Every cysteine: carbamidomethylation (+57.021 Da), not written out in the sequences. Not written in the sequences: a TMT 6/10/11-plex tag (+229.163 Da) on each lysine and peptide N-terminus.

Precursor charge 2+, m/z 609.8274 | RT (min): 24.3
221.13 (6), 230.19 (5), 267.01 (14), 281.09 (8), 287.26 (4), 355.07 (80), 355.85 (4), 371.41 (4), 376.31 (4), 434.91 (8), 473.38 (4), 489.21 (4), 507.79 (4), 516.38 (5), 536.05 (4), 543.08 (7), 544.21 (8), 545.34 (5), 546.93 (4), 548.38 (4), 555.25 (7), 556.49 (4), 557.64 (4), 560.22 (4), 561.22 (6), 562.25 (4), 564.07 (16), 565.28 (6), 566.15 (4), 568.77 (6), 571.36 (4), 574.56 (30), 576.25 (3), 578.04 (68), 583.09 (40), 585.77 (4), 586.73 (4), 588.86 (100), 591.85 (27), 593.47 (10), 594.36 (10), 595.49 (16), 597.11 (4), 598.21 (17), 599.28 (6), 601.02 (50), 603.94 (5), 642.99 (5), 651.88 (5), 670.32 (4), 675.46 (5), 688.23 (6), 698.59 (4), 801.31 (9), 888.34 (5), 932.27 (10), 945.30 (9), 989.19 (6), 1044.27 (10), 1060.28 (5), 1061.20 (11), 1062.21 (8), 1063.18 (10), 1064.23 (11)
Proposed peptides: {"GPCGSLSGVR": "confident, 99%"}
Modifications: only the fixed ones; Calculated monoisotopic mass: 1217.6389 Da; Share of listed intensity explained: 13%; Bond coverage: 7 of 9; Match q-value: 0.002; Protein: Protein PRRC2C (PRRC2C, Q9Y520); Residues: 2786-2795; Order taken from the database: P2-C3, G4-S5
Peak annotations:
- b(3), 544.21
- b(4)-H2O, 583.09
- b(5), 688.23
- b(6), 801.31
- b(7), 888.34
- y(9), 932.27
- b(8), 945.30
- b(9), 1044.27

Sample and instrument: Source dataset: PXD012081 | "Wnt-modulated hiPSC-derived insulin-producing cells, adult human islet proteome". Organism(s): Homo sapiens. Sample conditions: run type: fraction series; material: hiPSC-derived pancreatic endocrine cells and adult pancreatic islets (mixed in TMT pool); extract: basic pH reversed-phase peptide fraction. Proteolytic enzyme: trypsin. MS instrument: Orbitrap Fusion | fragmentation: CID. Expect fragment mass errors of up to 0.5 m/z.